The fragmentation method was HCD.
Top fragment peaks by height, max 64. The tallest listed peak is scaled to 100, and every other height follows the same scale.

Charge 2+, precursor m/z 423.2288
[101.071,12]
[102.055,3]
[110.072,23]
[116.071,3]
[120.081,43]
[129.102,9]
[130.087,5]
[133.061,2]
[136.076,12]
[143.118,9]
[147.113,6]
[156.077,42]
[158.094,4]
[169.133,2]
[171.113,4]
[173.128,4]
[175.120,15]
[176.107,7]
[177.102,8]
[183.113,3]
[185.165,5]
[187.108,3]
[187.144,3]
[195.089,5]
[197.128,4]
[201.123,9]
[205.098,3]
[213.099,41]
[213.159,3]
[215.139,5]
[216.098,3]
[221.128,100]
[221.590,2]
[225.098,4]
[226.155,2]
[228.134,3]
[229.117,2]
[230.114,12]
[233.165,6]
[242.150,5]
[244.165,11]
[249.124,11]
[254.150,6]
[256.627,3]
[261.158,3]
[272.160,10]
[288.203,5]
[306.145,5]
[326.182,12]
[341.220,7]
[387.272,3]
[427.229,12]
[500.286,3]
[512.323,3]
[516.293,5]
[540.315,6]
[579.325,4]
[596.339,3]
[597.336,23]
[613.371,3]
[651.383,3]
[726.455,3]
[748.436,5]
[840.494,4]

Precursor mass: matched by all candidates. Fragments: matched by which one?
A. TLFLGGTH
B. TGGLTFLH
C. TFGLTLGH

C, TFGLTLGH. The matched b and y ions number 2 for A, 2 for B and 8 for C.

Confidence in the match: high
Annotated peaks: 156.077 -> y1 +H, 213.099 -> y2 +G, 326.182 -> y3 +L, 427.229 -> y4 +T, 540.315 -> y5 +L, 597.336 -> y6 +G, 249.124 -> b2 +TF, 306.145 -> b3 +G, 195.089 -> y2-H2O, 579.325 -> y6-H2O, 221.128 -> a2, 143.118 -> int GL-CO, 171.113 -> int GL, 177.102 -> int FG-CO, 187.144 -> int LT-CO, 197.128 -> int LT-H2O, 205.098 -> int FG, 215.139 -> int LT, 254.150 -> int GLT-H2O, 272.160 -> int GLT, 110.072 -> H immonium, 120.081 -> F immonium